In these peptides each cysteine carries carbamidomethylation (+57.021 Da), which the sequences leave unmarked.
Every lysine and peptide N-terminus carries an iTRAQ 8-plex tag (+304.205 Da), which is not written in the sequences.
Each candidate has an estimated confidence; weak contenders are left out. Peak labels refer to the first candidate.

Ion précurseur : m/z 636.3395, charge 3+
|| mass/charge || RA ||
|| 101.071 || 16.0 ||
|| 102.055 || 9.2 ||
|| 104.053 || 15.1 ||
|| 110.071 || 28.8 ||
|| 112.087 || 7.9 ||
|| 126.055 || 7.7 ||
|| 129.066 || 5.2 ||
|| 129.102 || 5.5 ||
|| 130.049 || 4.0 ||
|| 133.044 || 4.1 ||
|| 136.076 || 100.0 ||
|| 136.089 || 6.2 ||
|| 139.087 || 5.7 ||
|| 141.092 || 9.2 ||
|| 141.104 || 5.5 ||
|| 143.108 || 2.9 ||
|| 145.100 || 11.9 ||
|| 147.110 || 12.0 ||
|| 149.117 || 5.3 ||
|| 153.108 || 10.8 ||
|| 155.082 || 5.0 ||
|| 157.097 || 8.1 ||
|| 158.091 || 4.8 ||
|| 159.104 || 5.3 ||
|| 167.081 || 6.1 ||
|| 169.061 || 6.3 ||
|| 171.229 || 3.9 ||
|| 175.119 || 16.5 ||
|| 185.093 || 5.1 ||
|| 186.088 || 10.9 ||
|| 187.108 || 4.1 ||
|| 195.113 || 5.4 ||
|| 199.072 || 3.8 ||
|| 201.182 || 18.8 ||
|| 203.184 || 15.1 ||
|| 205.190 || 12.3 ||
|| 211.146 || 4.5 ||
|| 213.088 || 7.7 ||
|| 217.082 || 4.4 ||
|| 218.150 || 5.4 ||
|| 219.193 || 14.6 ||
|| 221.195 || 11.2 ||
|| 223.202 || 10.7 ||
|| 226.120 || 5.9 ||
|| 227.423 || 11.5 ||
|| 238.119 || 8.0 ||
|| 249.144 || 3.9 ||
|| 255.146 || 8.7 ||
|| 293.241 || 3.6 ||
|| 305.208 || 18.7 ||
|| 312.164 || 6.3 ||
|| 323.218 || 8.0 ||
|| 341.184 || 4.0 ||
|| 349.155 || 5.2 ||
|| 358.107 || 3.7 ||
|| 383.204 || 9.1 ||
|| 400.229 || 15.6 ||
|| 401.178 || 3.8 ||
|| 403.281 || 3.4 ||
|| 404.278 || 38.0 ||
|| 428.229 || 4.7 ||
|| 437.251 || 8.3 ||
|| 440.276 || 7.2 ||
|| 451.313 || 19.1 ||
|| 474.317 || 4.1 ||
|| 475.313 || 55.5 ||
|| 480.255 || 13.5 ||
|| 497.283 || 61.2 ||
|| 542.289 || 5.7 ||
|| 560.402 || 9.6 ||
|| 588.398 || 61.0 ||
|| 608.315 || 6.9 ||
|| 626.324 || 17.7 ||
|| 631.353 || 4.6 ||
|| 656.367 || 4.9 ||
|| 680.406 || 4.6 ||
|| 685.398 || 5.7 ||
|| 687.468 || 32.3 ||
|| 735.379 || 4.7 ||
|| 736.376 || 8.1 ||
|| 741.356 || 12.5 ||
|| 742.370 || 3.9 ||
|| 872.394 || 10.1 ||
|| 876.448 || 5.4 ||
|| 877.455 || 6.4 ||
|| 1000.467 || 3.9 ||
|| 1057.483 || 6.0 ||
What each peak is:
101.071,immonium Q
102.055,immonium E
104.053,immonium M
112.087,immonium R-NH3
129.066,internal GA
136.076,immonium Y
155.082,internal PG
158.091,y(1)-NH3
175.119,y(1)
186.088,internal GQ
195.113,internal PP
226.120,internal PGA
249.144,y(5)^2+
383.204,y(4)-NH3
400.229,y(4)
404.278,b(1)
475.313,b(2)
480.255,y(5)-NH3
497.283,y(5)
560.402,a(3)
588.398,b(3)
608.315,y(6)-H2O
626.324,y(6)
687.468,b(4)
741.356,y(7)
872.394,y(8)
1000.467,y(9)
1057.483,y(10)
Match: VALVYGQMN(+0.98)EPPGAR
Assignment confidence: 0.99
Chemical formula: C77[13C]7H135N22[15N]O25S; Calculated mass: 1905.9925 Da; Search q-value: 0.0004; Protein match: ATP synthase subunit beta (ATP5F1B, A0A8C2SEU8); Residues: 320-334; Observed mass: 1905.997 Da; Residues the ladder does not order: P12-A14

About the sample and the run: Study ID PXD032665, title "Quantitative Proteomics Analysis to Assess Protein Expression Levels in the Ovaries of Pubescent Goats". Organism of origin: Capra hircus. Conditions of this sample: strain: Anhui white goat; material: ovary; itraq mix: prepubertal and pubertal ovaries. Enzymatic digestion was performed using trypsin. The peptides were measured on Q Exactive HF.